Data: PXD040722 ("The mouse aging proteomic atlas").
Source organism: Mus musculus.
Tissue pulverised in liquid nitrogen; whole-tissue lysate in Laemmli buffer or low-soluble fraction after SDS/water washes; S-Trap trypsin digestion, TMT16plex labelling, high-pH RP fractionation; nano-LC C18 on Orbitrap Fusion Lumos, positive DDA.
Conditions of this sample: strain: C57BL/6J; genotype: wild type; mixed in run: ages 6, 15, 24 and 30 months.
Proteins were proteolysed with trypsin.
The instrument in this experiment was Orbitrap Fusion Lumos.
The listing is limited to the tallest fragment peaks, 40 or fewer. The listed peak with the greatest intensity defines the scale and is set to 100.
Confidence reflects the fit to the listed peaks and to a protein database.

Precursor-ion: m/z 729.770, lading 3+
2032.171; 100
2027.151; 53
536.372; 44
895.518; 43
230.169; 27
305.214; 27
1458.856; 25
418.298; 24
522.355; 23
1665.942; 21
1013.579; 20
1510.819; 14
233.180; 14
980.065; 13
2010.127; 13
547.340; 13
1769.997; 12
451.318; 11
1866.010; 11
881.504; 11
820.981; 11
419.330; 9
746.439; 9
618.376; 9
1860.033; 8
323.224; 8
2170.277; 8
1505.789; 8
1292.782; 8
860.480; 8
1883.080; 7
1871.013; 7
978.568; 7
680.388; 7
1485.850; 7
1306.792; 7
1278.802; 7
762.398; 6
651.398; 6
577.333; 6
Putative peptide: none found
Observed mass: 2186.288 Da